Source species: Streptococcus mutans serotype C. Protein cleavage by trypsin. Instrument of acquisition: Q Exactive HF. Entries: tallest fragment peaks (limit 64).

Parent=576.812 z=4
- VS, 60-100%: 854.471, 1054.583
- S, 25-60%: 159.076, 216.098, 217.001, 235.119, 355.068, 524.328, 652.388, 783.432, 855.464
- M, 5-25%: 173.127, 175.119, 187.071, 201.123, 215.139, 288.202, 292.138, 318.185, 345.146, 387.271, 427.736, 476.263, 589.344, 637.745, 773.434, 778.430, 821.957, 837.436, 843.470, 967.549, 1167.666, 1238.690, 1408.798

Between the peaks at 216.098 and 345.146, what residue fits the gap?
The gap comes to 129.048. The residue that fits is glutamate (E), residue mass 129.043.

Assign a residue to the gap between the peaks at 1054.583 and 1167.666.
Between the peaks lies a gap of 113.083, matching leucine or isoleucine (L/I), for which the residue mass is 113.084.

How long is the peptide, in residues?
22 amino acid residues.

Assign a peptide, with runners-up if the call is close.
TGGEFGLPHGLAISIAMQHVIR
ID confidence: almost certain

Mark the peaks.
175.119 is y1, 288.202 is y2, 387.271 is y3, 524.328 is y4, 652.388 is y5, 783.432 is y6, 854.471 is y7, 427.736 is y7^2, 967.549 is y8, 1054.583 is y9, 1167.666 is y10, 1238.690 is y11, 1408.798 is y13, 773.434 is y14^2, 821.957 is y15^2, 159.076 is b2, 216.098 is b3, 345.146 is b4, 318.185 is y5-NH3^2, 837.436 is y7-NH3, 173.127 is internal IS-CO, 187.071 is internal GE, 201.123 is internal IS, 235.119 is internal PH, 292.138 is internal PHG, 476.263 is internal PHGLA, 589.344 is internal PHGLAI

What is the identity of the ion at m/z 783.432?
m/z: 783.432 | Ion: y6 | Description: the last 6 residues (MQHVIR), charge 1+

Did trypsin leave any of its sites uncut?
No, none.